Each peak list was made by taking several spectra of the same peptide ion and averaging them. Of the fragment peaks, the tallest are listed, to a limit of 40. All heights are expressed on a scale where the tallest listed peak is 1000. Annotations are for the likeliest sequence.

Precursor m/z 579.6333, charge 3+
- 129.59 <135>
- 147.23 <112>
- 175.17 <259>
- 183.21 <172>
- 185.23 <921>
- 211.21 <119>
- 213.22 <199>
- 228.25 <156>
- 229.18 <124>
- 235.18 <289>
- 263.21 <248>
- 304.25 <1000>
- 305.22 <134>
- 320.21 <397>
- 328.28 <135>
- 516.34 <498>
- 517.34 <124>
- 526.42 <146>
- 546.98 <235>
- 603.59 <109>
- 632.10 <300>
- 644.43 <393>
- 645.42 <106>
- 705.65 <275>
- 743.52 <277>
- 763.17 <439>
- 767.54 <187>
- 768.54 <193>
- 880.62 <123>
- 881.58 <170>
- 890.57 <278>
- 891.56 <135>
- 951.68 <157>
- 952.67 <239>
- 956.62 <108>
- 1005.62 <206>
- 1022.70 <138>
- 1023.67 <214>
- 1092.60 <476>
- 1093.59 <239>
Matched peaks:
m/z 175.17: y1 +R
m/z 304.25: y2 +E
m/z 516.34: y4 +PD
m/z 644.43: y5 +K
m/z 743.52: y6 +V
m/z 890.57: y7 +F
m/z 1005.62: y8 +D
m/z 1092.60: y9 +S
m/z 603.59: y10²⁺ +L
m/z 632.10: y11²⁺ +G
m/z 705.65: y12²⁺ +F
m/z 763.17: y13²⁺ +D
m/z 213.22: b2 +VI
m/z 328.28: b3 +D
m/z 185.23: a2
m/z 546.98: y9²⁺ or y14³⁺
m/z 517.34: y4 13C
m/z 891.56: y7 13C
Top hit: VIDFGLSDFVKPDER, probability 99%
Modified residues: none
Chemical formula: C79H121N19O25
Calculated mass: 1735.8781 Da
Matched intensity: 62%
Backbone bonds with an ion: 12 of 14
Order not shown by the fragments: V1-I2, P12-D13

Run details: The sample material stems from Zea mays. The technique used to fragment the peptides was HCD. Expect fragment mass errors of up to 0.5 m/z.